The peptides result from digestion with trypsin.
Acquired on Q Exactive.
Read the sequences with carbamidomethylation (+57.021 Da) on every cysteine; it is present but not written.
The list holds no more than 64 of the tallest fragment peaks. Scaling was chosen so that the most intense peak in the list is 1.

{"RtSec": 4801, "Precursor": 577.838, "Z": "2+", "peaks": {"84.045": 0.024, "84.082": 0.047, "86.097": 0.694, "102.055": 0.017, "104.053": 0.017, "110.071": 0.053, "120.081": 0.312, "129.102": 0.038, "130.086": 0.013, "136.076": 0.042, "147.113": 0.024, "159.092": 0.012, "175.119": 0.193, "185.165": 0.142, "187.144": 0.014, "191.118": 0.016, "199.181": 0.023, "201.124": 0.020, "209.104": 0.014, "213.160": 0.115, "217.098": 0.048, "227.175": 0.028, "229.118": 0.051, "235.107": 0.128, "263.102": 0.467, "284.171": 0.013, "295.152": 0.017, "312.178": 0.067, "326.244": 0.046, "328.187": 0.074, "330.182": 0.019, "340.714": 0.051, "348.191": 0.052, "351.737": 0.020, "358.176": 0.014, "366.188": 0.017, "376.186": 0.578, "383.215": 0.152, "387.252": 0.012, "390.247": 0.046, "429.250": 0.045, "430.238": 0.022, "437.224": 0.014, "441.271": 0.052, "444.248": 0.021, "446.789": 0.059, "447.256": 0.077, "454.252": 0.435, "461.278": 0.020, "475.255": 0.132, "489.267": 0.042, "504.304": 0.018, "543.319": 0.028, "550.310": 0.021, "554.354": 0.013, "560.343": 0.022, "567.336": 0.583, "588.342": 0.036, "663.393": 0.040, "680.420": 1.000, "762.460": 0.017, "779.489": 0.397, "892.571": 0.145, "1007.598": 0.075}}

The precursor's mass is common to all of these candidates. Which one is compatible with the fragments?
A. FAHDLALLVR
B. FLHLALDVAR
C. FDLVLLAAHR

(C)
The number of matched b and y ions is 3 for A, 3 for B and 18 for C.

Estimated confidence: 99%
Fragment annotation:
- y6, 680.420
- imm(L/I), 86.097
- y5, 567.336
- b3, 376.186
- b2, 263.102
- y4, 454.252
- y7, 779.489
- imm(F), 120.081
- y1, 175.119
- y3, 383.215
- y8, 892.571
- int LV-CO, 185.165
- b4, 475.255
- a2, 235.107
- int LV, 213.160
- y9, 1007.598
- int DLV, 328.187
- y2, 312.178
- y8^2, 446.789
- imm(H), 110.071
- int DLVL, 441.271
- a3, 348.191
- int DL, 229.118
- y6^2, 340.714
- int LVL, 326.244
- y7^2, 390.247
- y6-NH3, 663.393
- b5, 588.342
- int LL, 227.175
- int LL-CO, 199.181
- a5, 560.343
- y5-NH3, 550.310
- int DL-CO, 201.124
- y9^2, 504.304
- y7-NH3, 762.460
- y2-NH3, 295.152
- y3-NH3, 366.188
- y4-NH3, 437.224
- b3-H2O, 358.176
- int AH, 209.104
- y5^2, 284.171